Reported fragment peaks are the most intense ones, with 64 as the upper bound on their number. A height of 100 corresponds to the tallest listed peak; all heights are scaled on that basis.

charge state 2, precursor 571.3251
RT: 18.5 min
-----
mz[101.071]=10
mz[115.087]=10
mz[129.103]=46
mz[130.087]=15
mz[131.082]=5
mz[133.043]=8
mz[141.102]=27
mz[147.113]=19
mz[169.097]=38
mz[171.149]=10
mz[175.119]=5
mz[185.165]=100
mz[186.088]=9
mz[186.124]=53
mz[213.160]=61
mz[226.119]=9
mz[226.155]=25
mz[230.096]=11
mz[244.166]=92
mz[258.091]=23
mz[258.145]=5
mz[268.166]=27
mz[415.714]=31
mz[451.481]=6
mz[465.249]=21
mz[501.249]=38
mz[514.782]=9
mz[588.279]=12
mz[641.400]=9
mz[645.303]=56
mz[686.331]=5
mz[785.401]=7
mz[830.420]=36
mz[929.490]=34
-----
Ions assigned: a2 185.165; y2 244.166; b2 213.160; y6 645.303; y1-H2O 129.103; y4 501.249; y7 830.420; y8 929.490; y7 2+ 415.714; y2-H2O 226.155; internal PC(cam) 258.091; y8 2+ 465.249; y1 147.113; y1-NH3 130.087; y5 588.279; internal PC(cam)-CO 230.096; y9 2+ 514.782; b6 641.400; immonium C(cam) 133.043
Hits:
- IVVK(cam)GSPC(cam)PK, very likely
Calculated mass: 1140.6325 Da | Precursor mass error: +2.7 ppm | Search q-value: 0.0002 | Source protein: Immunoglobulin heavy constant mu (IGHM, H9GZQ9) | Protein's organism: Equus caballus

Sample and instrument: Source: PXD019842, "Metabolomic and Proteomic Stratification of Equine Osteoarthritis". Species of origin: Equus caballus. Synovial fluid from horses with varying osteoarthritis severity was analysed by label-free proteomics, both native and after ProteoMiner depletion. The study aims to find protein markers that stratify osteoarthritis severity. Conditions of this sample: material: synovial fluid; extract: native (no depletion). Peptides were produced with trypsin as the protease. MS/MS acquired on Q Exactive.